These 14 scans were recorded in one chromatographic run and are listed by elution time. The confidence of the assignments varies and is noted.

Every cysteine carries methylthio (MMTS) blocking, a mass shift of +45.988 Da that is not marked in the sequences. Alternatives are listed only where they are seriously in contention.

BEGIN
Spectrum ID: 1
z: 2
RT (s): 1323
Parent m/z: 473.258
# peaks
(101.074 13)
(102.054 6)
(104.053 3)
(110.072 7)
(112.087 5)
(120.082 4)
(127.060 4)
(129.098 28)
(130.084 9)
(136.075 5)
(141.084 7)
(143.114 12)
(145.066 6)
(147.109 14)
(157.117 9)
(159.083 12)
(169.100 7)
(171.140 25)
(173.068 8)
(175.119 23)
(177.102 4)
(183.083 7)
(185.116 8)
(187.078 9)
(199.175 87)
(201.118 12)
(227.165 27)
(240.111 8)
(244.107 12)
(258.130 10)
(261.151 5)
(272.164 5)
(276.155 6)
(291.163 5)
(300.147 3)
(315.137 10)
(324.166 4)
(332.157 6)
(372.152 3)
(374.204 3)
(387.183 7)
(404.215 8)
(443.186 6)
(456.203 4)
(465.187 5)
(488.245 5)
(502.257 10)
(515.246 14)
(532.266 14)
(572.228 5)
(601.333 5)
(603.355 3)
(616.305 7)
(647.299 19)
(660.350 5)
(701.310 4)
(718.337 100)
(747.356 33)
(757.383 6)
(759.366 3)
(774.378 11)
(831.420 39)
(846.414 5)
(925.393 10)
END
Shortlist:
- ILADQQEK as its M+1 isotope: very strong, 99%
Elemental formula: C40H69N11O15 | Bond coverage: 5 of 7 | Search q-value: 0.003 | Precursor neutral mass: 944.501 Da (M+1 peak)
Interpreted peaks: 102.054 -> immonium E | 130.084 -> y1-NH3 | 258.130 -> y4-NH3(2+) | 276.155 -> y2 | 372.152 -> internal DQQ | 387.183 -> y3-NH3 | 404.215 -> y3 | 443.186 -> internal ADQQ | 515.246 -> y4-NH3 | 647.299 -> y5 | 701.310 -> y6-NH3 | 718.337 -> y6 | 831.420 -> y7

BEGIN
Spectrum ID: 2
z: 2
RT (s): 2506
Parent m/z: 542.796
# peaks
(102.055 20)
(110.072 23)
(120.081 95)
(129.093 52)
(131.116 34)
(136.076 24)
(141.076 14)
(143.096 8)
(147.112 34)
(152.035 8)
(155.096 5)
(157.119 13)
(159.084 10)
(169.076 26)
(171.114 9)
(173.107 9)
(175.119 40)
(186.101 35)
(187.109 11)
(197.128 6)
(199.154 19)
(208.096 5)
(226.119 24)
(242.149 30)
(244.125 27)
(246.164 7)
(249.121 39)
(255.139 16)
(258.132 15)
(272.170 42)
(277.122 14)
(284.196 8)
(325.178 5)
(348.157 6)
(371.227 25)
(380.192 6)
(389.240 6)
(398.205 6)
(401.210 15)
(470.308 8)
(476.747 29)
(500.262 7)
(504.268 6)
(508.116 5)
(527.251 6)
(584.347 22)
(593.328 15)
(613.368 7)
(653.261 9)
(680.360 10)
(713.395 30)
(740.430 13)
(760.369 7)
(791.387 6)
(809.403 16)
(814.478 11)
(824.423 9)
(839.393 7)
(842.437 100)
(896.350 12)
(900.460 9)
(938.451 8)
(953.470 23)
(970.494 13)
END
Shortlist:
- IQEENVVPR as its M+1 isotope: very strong, 99%
Elemental formula: C46H78N14O16 | Bond coverage: 7 of 8 | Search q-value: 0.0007 | Protein: Leucine rich pentatricopeptide repeat containing (LRPPRC, A0A8V0ZKH6) | Precursor neutral mass: 1083.577 Da (M+1 peak)
Interpreted peaks: 102.055 -> immonium E | 175.119 -> y1 | 242.149 -> b2 | 272.170 -> y2 | 470.308 -> y4 | 476.747 -> y8-H2O(2+) | 584.347 -> y5 | 713.395 -> y6 | 824.423 -> y7-H2O | 842.437 -> y7 | 953.470 -> y8-NH3 | 970.494 -> y8

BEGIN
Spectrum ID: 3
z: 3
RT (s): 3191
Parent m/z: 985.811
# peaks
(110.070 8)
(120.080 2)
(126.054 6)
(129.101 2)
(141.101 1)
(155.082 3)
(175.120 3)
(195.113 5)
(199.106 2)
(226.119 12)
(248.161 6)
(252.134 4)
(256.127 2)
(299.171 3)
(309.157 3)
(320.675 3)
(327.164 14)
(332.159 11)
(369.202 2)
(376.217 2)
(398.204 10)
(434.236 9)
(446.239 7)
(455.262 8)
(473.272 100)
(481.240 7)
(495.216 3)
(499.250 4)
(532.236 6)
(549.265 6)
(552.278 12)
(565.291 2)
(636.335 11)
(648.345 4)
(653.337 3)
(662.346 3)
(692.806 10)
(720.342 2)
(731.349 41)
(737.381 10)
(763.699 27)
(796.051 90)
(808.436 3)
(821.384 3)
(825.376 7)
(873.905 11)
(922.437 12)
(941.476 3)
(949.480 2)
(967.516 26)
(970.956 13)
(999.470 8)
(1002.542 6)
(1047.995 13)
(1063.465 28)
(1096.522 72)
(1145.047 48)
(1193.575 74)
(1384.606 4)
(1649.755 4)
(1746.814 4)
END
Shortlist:
- TAPTGAAPPPPGPPPPPAPSHPSSGADDSATR: strong, 90%
Elemental formula: C128H195N37O44 | Bond coverage: 15 of 31 | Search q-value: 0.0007 | Protein: Adenylyl cyclase-associated protein (CAP1, A0A1D5Q032) | Precursor neutral mass: 2954.411 Da | Specificity: one end was not made by the enzyme
Interpreted peaks: 110.070 -> immonium H | 155.082 -> b2-H2O | 175.120 -> y1 | 195.113 -> internal PP | 199.106 -> internal PT | 252.134 -> b3-H2O | 256.127 -> internal PTG | 327.164 -> internal APTG | 398.204 -> internal PTGAA | 434.236 -> y4 | 446.239 -> internal PPPPG | 481.240 -> b6-H2O | 499.250 -> b6 | 532.236 -> y11(2+) | 549.265 -> y5 | 552.278 -> b7-H2O | 692.806 -> y14(2+) | 825.376 -> y17(2+) | 873.905 -> y18(2+) | 922.437 -> y19(2+) | 970.956 -> y20(2+) | 999.470 -> y21(2+) | 1047.995 -> y22(2+) | 1063.465 -> y11 | 1096.522 -> y23(2+) | 1145.047 -> y24(2+) | 1193.575 -> y25(2+) | 1384.606 -> y14 | 1649.755 -> y17 | 1746.814 -> y18

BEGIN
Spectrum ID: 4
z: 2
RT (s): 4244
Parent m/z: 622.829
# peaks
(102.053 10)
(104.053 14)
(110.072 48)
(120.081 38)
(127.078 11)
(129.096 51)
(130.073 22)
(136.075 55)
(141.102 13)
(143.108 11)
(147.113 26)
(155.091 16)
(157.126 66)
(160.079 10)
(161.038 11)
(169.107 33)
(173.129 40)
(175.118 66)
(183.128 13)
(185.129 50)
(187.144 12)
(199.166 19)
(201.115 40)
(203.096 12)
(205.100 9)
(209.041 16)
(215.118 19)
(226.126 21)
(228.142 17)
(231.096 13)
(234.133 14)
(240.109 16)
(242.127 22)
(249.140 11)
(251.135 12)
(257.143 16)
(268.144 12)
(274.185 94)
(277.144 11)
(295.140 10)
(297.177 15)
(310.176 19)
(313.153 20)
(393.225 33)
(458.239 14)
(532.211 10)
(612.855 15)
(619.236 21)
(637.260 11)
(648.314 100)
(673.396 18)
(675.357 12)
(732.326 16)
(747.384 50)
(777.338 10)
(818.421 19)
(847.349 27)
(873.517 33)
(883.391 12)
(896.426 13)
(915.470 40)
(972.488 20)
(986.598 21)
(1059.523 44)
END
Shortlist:
- ALSGPAVGAMDVR as its M+1 isotope: very strong, 99%
Elemental formula: C52H90N16O17S | Bond coverage: 8 of 12 | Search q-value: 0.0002 | Protein: Nucleoporin NUP53 (NUP35, A0A8V0Y885) | Precursor neutral mass: 1243.643 Da (M+1 peak)
Interpreted peaks: 104.053 -> immonium M | 175.118 -> y1 | 185.129 -> b2 | 274.185 -> y2 | 313.153 -> internal SGPA | 458.239 -> y9(2+) | 648.314 -> y6 | 747.384 -> y7 | 818.421 -> y8 | 915.470 -> y9 | 972.488 -> y10 | 1059.523 -> y11

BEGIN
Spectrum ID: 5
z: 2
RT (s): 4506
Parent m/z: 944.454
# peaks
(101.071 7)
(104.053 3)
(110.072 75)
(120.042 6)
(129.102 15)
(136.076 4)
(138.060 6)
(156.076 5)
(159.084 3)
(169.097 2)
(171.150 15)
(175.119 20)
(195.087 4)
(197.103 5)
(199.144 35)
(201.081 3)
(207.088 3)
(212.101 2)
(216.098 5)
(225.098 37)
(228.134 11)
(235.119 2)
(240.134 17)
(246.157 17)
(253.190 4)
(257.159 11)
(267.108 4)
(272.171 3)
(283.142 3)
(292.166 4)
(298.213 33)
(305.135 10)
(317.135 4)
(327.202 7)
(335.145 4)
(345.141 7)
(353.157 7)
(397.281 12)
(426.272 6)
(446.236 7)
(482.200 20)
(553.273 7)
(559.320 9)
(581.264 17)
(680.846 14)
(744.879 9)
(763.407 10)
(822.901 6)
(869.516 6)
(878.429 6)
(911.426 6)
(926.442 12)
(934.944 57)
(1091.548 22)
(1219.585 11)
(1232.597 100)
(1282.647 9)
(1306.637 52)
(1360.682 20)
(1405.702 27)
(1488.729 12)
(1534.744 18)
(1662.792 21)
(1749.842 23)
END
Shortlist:
- HSQEVSQFQQELAEAR as its M+1 isotope: very strong, 99%
Elemental formula: C79H123N25O29 | Bond coverage: 10 of 15 | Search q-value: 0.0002 | Protein: Golgin A3 (GOLGA3, A0A8V0ZGC2) | Precursor neutral mass: 1886.893 Da (M+1 peak)
Interpreted peaks: 101.071 -> immonium Q | 110.072 -> immonium H | 175.119 -> y1 | 197.103 -> a2 | 207.088 -> b2-H2O | 216.098 -> internal SQ | 225.098 -> b2 | 246.157 -> y2 | 335.145 -> b3-H2O | 345.141 -> internal SQE | 353.157 -> b3 | 446.236 -> y4 | 482.200 -> b4 | 553.273 -> a5 | 559.320 -> y5 | 581.264 -> b5 | 822.901 -> y14-H2O(2+) | 934.944 -> parent-H2O(2+) | 1091.548 -> y9 | 1306.637 -> y11 | 1405.702 -> y12 | 1534.744 -> y13 | 1749.842 -> y15

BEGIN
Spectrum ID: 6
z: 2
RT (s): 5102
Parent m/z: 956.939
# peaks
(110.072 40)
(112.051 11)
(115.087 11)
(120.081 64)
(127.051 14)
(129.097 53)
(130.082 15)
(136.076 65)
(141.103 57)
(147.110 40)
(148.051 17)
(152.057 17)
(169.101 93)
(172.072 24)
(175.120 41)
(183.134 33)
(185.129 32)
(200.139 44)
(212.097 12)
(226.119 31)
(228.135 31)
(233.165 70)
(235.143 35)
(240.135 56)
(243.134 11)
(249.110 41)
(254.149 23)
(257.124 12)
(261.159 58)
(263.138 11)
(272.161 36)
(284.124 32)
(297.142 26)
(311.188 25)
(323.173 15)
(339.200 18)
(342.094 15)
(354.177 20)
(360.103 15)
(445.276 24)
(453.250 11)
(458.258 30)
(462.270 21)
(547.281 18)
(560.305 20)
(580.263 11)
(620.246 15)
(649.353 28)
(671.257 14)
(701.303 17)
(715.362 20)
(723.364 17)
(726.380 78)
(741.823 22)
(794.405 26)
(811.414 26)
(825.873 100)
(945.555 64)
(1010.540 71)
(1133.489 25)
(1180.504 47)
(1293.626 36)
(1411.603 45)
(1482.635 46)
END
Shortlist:
- VYPAAGGSDDWAYDQGIK: strong, 90%
Elemental formula: C86H121N21O29 | Bond coverage: 8 of 17 | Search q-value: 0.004 | Protein: Carboxypeptidase B (CPB1, E1BW20) | Precursor neutral mass: 1911.863 Da | Specificity: one end was not made by the enzyme
Interpreted peaks: 136.076 -> immonium Y | 147.110 -> y1 | 235.143 -> a2 | 240.135 -> internal PAA | 257.124 -> internal AAGG | 263.138 -> b2 | 354.177 -> internal PAAGG | 445.276 -> y4 | 560.305 -> y5 | 723.364 -> y6 | 741.823 -> y14(2+) | 794.405 -> y7 | 825.873 -> y16(2+) | 1411.603 -> y13 | 1482.635 -> y14

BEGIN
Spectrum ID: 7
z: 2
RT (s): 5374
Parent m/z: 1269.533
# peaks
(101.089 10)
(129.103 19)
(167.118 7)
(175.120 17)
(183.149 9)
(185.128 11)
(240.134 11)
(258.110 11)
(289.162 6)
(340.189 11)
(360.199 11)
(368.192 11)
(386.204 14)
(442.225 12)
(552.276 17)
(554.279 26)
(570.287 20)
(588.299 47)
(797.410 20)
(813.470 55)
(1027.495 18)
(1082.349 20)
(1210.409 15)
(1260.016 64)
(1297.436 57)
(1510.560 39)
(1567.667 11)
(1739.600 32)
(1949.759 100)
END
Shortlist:
- KQETTPINDNVSQCCSSSYANR as its M+1 isotope: strong, 90%
Elemental formula: C99H161N31O39S4 | Bond coverage: 10 of 21 | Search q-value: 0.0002 | Protein: Albumin (ALB, A0A8V0XJ14) | Precursor neutral mass: 2537.051 Da (M+1 peak)
Interpreted peaks: 175.120 -> y1 | 240.134 -> b2-NH3 | 258.110 -> internal QE | 289.162 -> y2 | 360.199 -> y3 | 368.192 -> b3-H2O | 386.204 -> b3 | 570.287 -> b5-H2O | 588.299 -> b5 | 1027.495 -> b9 | 1082.349 -> y9 | 1210.409 -> y10 | 1260.016 -> parent-H2O(2+) | 1297.436 -> y11 | 1510.560 -> y13 | 1739.600 -> y15 | 1949.759 -> y17

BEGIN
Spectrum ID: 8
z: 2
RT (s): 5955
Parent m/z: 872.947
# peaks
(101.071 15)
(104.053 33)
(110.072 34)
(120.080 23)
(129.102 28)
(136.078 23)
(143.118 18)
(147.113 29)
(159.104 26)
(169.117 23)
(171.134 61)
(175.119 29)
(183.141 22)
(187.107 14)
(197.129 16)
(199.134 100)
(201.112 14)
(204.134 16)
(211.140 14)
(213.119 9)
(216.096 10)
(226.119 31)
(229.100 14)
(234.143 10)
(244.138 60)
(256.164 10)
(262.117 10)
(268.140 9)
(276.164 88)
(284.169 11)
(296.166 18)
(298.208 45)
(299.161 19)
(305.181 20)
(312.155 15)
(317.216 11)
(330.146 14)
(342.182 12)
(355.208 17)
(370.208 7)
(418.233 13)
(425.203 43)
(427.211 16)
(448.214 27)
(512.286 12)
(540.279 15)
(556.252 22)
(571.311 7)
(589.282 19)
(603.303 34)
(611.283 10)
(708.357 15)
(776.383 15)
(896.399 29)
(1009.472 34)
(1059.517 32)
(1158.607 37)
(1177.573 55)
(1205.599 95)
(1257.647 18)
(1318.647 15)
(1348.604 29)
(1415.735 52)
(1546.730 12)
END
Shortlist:
- TPMPLPVISSTTEN(deam)TR: weak, 60%
- something else: weak, 40%
Precursor neutral mass: 1743.879 Da
Interpreted peaks: 104.053 -> immonium M | 175.119 -> y1 | 276.164 -> y2 | 330.146 -> b3 | 342.182 -> internal MPL | 512.286 -> a5 | 540.279 -> b5 | 603.303 -> y11(2+) | 896.399 -> y8 | 1009.472 -> y9 | 1205.599 -> y11 | 1415.735 -> y13

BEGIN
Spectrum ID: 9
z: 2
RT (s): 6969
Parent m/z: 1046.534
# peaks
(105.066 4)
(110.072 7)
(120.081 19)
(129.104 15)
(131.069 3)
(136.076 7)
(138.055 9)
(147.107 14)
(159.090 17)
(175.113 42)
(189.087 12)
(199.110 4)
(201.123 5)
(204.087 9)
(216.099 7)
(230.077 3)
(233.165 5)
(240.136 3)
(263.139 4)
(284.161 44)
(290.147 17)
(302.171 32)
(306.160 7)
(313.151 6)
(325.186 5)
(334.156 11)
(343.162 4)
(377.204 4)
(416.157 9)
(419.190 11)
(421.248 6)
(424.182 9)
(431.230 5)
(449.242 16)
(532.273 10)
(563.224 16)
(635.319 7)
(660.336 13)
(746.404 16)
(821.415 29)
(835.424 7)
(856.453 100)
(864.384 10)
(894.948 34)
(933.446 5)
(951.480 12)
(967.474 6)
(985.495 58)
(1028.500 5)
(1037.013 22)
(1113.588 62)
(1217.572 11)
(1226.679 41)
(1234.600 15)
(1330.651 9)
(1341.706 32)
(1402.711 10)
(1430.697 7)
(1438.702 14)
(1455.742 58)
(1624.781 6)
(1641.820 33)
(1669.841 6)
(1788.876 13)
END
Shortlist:
- TSIFWNDIKEPVQIEDR as its M+2 isotope: very strong, 99%
Elemental formula: C94H144N24O30 | Bond coverage: 13 of 16 | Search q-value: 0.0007 | Protein: Eukaryotic translation initiation factor 3 subunit B (EIF3B, A0A8V0ZC55) | Precursor neutral mass: 2091.053 Da (M+2 peak)
Interpreted peaks: 120.081 -> immonium F | 159.090 -> immonium W | 189.087 -> b2 | 201.123 -> internal SI | 230.077 -> internal ND | 284.161 -> b3-H2O | 290.147 -> y2 | 302.171 -> b3 | 306.160 -> internal FW-CO | 325.186 -> internal PVQ | 334.156 -> internal FW | 343.162 -> internal NDI | 416.157 -> internal WND | 419.190 -> y3 | 421.248 -> a4 | 431.230 -> b4-H2O | 449.242 -> b4 | 532.273 -> y4 | 563.224 -> internal FWND | 635.319 -> b5 | 660.336 -> y5 | 821.415 -> y13(2+) | 856.453 -> y7 | 864.384 -> b7 | 894.948 -> y14(2+) | 951.480 -> y15(2+) | 967.474 -> y8-H2O | 985.495 -> y8 | 1037.013 -> parent-NH3(2+) | 1113.588 -> y9 | 1217.572 -> b10-NH3 | 1226.679 -> y10 | 1234.600 -> b10 | 1341.706 -> y11 | 1438.702 -> y12-NH3 | 1455.742 -> y12 | 1624.781 -> y13-NH3 | 1641.820 -> y13 | 1788.876 -> y14

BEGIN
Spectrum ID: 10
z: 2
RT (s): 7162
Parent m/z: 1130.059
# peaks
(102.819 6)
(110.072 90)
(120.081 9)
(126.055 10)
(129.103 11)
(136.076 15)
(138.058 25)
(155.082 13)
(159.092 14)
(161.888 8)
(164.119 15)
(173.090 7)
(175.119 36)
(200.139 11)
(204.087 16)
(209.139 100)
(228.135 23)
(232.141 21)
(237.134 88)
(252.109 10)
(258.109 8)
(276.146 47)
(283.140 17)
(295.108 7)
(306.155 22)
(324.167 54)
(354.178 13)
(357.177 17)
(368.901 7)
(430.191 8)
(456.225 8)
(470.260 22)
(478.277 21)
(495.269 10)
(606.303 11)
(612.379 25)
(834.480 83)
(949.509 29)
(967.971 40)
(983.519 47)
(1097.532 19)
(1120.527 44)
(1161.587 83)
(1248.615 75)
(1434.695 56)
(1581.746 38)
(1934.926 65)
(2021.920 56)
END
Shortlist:
- HVSPGQAFWSPDDTGVVFVGR as its M+1 isotope: very strong, 99%
Elemental formula: C103H148N28O30 | Bond coverage: 12 of 20 | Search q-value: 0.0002 | Precursor neutral mass: 2258.103 Da (M+1 peak)
Interpreted peaks: 110.072 -> immonium H | 120.081 -> immonium F | 155.082 -> internal PG | 159.092 -> immonium W | 175.119 -> y1 | 209.139 -> a2 | 232.141 -> y2 | 237.134 -> b2 | 283.140 -> internal PGQ | 306.155 -> b3-H2O | 324.167 -> b3 | 354.178 -> internal PGQA | 478.277 -> y4 | 606.303 -> b6 | 834.480 -> y8 | 949.509 -> y9 | 967.971 -> y18(2+) | 1161.587 -> y11 | 1248.615 -> y12 | 1434.695 -> y13 | 1581.746 -> y14 | 1934.926 -> y18

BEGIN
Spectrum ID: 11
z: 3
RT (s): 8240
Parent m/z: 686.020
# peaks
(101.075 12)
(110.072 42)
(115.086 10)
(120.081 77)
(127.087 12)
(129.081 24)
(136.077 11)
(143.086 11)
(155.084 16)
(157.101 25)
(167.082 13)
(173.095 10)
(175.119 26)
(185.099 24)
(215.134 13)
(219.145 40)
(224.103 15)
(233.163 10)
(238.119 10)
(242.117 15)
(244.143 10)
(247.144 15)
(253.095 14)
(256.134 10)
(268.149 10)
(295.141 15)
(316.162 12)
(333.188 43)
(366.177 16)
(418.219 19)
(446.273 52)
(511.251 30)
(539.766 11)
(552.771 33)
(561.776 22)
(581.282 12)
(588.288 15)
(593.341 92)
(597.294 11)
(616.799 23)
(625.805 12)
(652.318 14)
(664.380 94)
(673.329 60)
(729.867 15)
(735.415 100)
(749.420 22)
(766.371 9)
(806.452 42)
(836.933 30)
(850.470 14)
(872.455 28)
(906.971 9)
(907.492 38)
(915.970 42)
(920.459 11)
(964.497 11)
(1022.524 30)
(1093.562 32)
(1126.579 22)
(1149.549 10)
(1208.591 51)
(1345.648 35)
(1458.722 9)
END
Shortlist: unassigned
Precursor neutral mass: 2055.038 Da

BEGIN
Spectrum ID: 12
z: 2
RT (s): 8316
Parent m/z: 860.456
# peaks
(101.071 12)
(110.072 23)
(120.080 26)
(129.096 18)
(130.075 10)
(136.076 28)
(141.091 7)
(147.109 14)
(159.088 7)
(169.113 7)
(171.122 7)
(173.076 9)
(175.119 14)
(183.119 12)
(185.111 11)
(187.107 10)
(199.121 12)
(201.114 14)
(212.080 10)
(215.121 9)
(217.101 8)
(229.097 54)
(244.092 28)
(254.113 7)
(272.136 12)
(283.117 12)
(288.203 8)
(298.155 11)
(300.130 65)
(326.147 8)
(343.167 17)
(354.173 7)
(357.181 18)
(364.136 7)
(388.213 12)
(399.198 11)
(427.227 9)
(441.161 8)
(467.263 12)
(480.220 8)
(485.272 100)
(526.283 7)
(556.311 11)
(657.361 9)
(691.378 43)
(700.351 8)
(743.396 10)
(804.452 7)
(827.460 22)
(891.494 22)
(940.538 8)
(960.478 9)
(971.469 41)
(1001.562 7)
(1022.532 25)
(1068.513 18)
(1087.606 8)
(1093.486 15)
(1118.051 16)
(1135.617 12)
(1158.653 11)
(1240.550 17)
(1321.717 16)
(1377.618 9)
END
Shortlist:
- NNAVYAFLGLTAPPGSK: very strong, 99%
Elemental formula: C79H122N20O23 | Bond coverage: 11 of 16 | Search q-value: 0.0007 | Precursor neutral mass: 1718.897 Da | Specificity: one end was not made by the enzyme
Interpreted peaks: 120.080 -> immonium F | 136.076 -> immonium Y | 229.097 -> b2 | 272.136 -> a3 | 300.130 -> b3 | 388.213 -> y4 | 399.198 -> b4 | 467.263 -> y5-H2O | 485.272 -> y5 | 556.311 -> y6 | 657.361 -> y7 | 827.460 -> y9 | 940.538 -> y10 | 1087.606 -> y11 | 1158.653 -> y12 | 1321.717 -> y13

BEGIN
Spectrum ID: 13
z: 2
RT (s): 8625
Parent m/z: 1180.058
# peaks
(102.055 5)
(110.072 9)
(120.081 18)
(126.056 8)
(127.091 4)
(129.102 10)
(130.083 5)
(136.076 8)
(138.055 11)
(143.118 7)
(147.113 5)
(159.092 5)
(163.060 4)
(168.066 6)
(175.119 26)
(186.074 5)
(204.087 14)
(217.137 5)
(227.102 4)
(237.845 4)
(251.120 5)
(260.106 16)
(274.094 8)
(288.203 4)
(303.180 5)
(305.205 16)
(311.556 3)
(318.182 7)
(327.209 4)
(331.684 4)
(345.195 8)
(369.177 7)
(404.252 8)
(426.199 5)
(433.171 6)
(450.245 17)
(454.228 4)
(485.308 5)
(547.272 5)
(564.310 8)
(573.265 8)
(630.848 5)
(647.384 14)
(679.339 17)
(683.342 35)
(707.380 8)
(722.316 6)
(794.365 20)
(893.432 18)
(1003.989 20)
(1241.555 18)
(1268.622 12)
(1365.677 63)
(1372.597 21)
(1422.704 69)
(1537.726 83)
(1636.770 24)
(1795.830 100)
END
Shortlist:
- GSEGLFMVN(deam)GPPSFTESAVFQR as its M+1 isotope: strong, 90%
Elemental formula: C105H156N26O34S | Bond coverage: 9 of 21 | Protein: Eukaryotic translation initiation factor 2A (EIF2A, Q5ZKC1) | Precursor neutral mass: 2358.101 Da (M+1 peak)
Interpreted peaks: 102.055 -> immonium E | 120.081 -> immonium F | 175.119 -> y1 | 303.180 -> y2 | 318.182 -> internal GLF | 369.177 -> internal VN(deam)GP | 426.199 -> b5-H2O | 450.245 -> y3 | 573.265 -> b6-H2O | 683.342 -> y12(2+) | 707.380 -> y6 | 722.316 -> b7 | 1268.622 -> y11 | 1365.677 -> y12 | 1422.704 -> y13 | 1537.726 -> y14

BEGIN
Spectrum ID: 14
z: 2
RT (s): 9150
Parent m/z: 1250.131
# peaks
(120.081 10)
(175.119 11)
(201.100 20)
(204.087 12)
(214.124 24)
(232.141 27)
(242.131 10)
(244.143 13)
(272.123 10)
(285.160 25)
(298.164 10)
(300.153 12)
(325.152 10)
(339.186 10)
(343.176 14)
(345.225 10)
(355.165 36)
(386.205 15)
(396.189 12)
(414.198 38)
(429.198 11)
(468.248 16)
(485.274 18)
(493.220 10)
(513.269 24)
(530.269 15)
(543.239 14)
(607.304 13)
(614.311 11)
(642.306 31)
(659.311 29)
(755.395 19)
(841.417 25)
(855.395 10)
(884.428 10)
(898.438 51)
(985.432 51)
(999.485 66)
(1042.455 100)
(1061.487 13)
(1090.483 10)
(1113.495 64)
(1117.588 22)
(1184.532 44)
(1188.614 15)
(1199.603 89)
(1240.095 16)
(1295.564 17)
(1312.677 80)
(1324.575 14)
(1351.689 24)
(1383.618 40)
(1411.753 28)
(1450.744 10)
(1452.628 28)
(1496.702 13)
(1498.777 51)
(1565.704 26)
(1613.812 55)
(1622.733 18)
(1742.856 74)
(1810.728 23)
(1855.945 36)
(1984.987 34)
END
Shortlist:
- GGVAEVEIEDSVISLTGPHCIIGR as its M+2 isotope: very strong, 99%
Elemental formula: C106H177N29O36S2 | Bond coverage: 15 of 23 | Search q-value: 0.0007 | Protein: Superoxide dismutase [Cu-Zn] (SOD1, P80566) | Precursor neutral mass: 2498.247 Da (M+2 peak)
Interpreted peaks: 175.119 -> y1 | 232.141 -> y2 | 300.153 -> internal VAE | 345.225 -> y3 | 386.205 -> a5 | 396.189 -> b5-H2O | 414.198 -> b5 | 429.198 -> internal AEVE | 485.274 -> a6 | 513.269 -> b6 | 607.304 -> y5 | 614.311 -> a7 | 642.306 -> b7 | 755.395 -> b8 | 841.417 -> y7 | 884.428 -> b9 | 898.438 -> y8 | 999.485 -> y9 | 1199.603 -> y11 | 1312.677 -> y12 | 1411.753 -> y13 | 1498.777 -> b15 | 1613.812 -> y15 | 1742.856 -> y16 | 1855.945 -> y17 | 1984.987 -> y18

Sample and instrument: The biological source of the sample is Gallus gallus. Sample details: strain: specific-pathogen-free White Leghorn; material: spleen; time: 4 days post-infection. Digestion enzyme: trypsin. What were the spectra measured on? Q Exactive.